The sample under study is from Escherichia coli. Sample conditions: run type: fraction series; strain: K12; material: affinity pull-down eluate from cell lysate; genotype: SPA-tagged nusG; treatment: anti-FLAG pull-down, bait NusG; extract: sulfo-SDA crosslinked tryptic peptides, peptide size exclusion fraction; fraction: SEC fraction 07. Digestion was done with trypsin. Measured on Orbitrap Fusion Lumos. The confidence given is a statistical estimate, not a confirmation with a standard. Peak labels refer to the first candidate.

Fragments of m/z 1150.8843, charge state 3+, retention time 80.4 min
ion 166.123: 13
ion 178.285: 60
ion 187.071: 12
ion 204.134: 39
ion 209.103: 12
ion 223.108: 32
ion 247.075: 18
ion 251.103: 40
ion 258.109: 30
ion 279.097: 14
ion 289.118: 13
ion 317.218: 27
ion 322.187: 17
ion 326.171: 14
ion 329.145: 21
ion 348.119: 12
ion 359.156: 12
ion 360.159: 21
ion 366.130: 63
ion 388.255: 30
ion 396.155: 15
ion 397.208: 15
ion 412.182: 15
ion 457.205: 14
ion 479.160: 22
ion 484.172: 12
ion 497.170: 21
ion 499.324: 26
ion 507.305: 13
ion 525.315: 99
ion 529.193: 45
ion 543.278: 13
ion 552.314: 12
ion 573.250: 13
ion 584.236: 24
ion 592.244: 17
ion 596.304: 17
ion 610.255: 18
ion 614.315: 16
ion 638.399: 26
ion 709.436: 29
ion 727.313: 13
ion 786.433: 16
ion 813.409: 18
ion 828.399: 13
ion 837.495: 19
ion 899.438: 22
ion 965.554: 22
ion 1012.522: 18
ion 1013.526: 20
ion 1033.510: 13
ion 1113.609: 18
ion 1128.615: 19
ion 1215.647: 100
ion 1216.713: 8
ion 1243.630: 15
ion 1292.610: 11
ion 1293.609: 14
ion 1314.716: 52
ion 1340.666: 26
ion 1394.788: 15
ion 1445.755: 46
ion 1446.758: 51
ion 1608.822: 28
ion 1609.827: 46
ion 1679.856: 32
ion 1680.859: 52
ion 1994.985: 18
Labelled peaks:
y2+ +GK 204.134
y3+ +I 317.218
y4+ +A 388.255
y5+ +H 525.315
y6+ +I 638.399
y7+ +A 709.436
y8+ +Q 837.495
y9+ +Q 965.554
y10+ +Y 1128.615
y11+ +S 1215.647
y12+ +V 1314.716
y13+ +M 1445.755
y14+ +Y 1608.822
y15+ +A 1679.856
b2+ +YS 251.103
b4+ +YD 529.193
b3-H2O+ 396.155
a2+ 223.108
internal-GE 187.071
internal-HA 209.103
internal-DM 247.075
internal-GEA 258.109
internal-YD 279.097
internal-AIH 322.187
internal-GEAA 329.145
internal-SYD-H2O 348.119
internal-TAAD 359.156
internal-DML 360.159
internal-SYD 366.130
internal-SYDM 497.170
y13+ M+1 1446.758
y14+ M+1 1609.827
y15+ M+1 1680.859
Putative peptide: YSYDMLGEAALTAADAQAYMVSYQQAIHAIGK
Certainty: 98%
Competing matches: n/a
Mods: none; Monoisotopic mass: 3449.6272 Da; Precursor mass error: +1.1 ppm; Explained intensity: 64%; Protein match: Bifunctional protein PutA (putA, P09546); Taxon: Escherichia coli; Neutral mass: 3449.631 Da; Order not fixed by the main ion series: Y1-S2, Y3-D4, M5-Q17, G31-K32